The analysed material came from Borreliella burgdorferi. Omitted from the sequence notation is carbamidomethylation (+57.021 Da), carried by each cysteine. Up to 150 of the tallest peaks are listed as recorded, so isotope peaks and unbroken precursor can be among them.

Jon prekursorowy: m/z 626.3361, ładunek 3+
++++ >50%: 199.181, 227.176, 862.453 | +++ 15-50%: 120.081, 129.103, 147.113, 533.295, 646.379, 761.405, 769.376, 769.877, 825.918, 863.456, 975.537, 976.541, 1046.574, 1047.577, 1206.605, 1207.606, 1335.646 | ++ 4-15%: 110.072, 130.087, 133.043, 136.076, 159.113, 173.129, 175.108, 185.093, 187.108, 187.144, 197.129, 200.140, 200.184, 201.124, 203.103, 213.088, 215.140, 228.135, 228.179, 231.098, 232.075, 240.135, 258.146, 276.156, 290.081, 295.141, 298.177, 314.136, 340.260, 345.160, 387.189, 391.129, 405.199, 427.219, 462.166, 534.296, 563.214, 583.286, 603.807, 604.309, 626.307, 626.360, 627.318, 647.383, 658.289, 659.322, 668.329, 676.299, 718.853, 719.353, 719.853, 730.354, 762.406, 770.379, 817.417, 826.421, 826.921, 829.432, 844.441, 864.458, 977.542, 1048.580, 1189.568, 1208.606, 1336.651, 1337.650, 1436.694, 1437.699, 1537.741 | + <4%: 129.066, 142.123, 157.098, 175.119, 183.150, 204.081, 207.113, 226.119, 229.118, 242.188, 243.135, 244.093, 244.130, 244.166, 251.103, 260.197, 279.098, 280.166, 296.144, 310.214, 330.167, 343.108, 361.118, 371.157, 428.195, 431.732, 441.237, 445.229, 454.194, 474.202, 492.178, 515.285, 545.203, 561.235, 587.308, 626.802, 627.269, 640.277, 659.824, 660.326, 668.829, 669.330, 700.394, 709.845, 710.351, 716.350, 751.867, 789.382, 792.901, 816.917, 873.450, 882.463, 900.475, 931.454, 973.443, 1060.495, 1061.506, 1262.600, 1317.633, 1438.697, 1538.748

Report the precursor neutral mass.
That works out to 1875.986 Da: (m/z − 1.00728) × 3.

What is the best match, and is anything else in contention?
1. LLLTTECAITDIKEEK (99%)

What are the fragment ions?
129.103 y1-H2O | 130.087 y1-NH3 | 133.043 imm C(cam) | 147.113 y1 | 187.144 internal-LT-CO | 197.129 internal-LT-H2O | 199.181 a2 | 200.184 a2+i | 201.124 internal-DI-CO | 203.103 y3²⁺ | 204.081 internal-CA-CO | 213.088 internal-TE-H2O | 215.140 internal-LT | 227.176 b2 | 228.179 b2+i | 229.118 internal-DI | 231.098 internal-TE | 232.075 internal-CA | 242.188 internal-IK | 258.146 y2-H2O | 276.156 y2 | 290.081 internal-EC | 330.167 internal-ITD | 340.260 b3 | 343.108 internal-ECA-H2O | 345.160 internal-CAI | 361.118 internal-ECA | 387.189 y3-H2O | 391.129 internal-TEC | 405.199 y3 | 431.732 y7²⁺ | 445.229 internal-LTTE | 462.166 internal-TECA | 474.202 internal-ECAI | 492.178 internal-TTEC | 515.285 y4-H2O | 533.295 y4 | 534.296 y4+i | 603.807 y10²⁺ | 604.309 y10²⁺+i | 646.379 y5 | 647.383 y5+i | 659.322 y11-H2O²⁺ | 659.824 y11-H2O²⁺+i | 660.326 y11-H2O²⁺+2i | 668.329 y11²⁺ | 668.829 y11²⁺+i | 669.330 y11²⁺+2i | 709.845 y12-H2O²⁺ | 710.351 y12-H2O²⁺+i | 718.853 y12²⁺ | 719.353 y12²⁺+i | 719.853 y12²⁺+2i | 761.405 y6 | 762.406 y6+i | 769.376 y13²⁺ | 769.877 y13²⁺+i | 770.379 y13²⁺+2i | 816.917 y14-H2O²⁺ | 817.417 y14-H2O²⁺+i | 825.918 y14²⁺ | 826.421 y14²⁺+i | 826.921 y14²⁺+2i | 844.441 y7-H2O | 862.453 y7 | 863.456 y7+i | 864.458 y7+2i | 873.450 y15-H2O²⁺ | 882.463 y15²⁺ | 975.537 y8 | 976.541 y8+i | 977.542 y8+2i | 1046.574 y9 | 1047.577 y9+i | 1048.580 y9+2i | 1206.605 y10 | 1207.606 y10+i | 1208.606 y10+2i | 1317.633 y11-H2O | 1335.646 y11 | 1336.651 y11+i | 1337.650 y11+2i | 1436.694 y12 | 1437.699 y12+i | 1438.697 y12+2i | 1537.741 y13 | 1538.748 y13+i

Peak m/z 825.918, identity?
m/z 825.918 is y14²⁺: the last 14 residues (LTTECAITDIKEEK), charge 2+.